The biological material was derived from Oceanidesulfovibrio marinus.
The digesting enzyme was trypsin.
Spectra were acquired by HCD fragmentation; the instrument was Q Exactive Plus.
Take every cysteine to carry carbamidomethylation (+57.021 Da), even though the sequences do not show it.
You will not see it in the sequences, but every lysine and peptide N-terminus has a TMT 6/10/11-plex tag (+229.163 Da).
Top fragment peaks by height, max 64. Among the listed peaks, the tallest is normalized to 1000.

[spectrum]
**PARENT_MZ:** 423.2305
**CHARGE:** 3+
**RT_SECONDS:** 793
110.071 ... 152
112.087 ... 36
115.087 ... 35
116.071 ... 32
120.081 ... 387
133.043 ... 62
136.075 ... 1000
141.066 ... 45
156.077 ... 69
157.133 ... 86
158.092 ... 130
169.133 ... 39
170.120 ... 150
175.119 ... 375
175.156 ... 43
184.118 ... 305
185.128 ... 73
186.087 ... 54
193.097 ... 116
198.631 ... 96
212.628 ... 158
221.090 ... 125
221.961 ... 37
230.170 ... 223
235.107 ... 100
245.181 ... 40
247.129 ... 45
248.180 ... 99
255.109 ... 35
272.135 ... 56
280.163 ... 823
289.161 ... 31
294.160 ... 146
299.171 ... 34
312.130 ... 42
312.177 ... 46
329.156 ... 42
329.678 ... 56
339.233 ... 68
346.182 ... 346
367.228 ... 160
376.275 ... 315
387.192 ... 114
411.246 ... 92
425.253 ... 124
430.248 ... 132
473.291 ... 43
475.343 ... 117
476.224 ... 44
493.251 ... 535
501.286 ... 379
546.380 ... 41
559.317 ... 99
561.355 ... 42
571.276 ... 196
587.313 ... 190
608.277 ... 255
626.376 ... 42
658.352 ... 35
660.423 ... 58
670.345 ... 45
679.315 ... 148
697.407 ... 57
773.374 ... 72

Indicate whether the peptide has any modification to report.
None to report.

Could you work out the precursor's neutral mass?
The value is 1266.670 Da, the product of (m/z − 1.00728) and 3.

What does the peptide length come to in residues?
Residue count: 9.

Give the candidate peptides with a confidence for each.
AEAPVCVHR
Probability correct: 0.99

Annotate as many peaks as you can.
Imm-H (110.071); Imm-R-NH3 (112.087); Imm-C(cam) (133.043); y1-NH3 (158.092); y1 (175.119); whole tag (230.170); y2 (312.177); y3 (411.246); b2 (430.248); a3 (473.291); b3 (501.286); y4 (571.276); y5 (670.345); b5 (697.407)
Another precursor seems to contribute: HGYADFGNR/3 at m/z 422.55, with y2 (289.161); y3 (346.182); y4 (493.251); b3 (587.313); y5 (608.277); b4 (658.352); y6 (679.315); b5 (773.374)